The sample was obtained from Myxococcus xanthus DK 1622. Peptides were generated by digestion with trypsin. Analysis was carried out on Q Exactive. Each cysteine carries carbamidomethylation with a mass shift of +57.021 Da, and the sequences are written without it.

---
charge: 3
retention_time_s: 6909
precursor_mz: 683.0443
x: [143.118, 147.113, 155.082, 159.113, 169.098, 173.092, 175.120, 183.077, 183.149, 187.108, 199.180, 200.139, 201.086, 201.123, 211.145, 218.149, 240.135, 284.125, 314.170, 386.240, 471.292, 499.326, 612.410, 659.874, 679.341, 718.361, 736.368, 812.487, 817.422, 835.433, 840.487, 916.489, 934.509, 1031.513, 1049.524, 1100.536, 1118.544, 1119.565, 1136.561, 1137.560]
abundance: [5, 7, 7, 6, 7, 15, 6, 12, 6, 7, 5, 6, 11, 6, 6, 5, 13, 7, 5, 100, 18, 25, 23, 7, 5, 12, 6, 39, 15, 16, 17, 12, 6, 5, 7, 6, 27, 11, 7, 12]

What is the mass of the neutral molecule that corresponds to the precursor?
Multiplying (m/z − 1.00728) by 3 gives a neutral mass of 2046.111 Da.

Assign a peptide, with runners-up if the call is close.
1) EAGLVHEVVDSVEALLPAAK (confidence 0.99)

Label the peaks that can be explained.
y(4)	386.24
y(8)	812.49
b(11)-H2O	1118.54
y(5)	499.33
y(6)	612.41
b(8)	835.43
a(2)	173.09
b(8)-H2O	817.42
internal PAA	240.14
b(14)++	718.36
b(2)-H2O	183.08
b(9)-H2O	916.49
b(2)	201.09
b(11)	1136.56
b(10)	1049.52
internal SV	187.11
internal PA	169.10
y(1)	147.11
internal LP-CO	183.15
b(9)	934.51
b(7)	736.37
internal LP	211.15
y(2)-NH3	201.12
y(2)-H2O	200.14
internal SV-CO	159.11
b(10)-H2O	1031.51
internal VVD	314.17
y(2)	218.15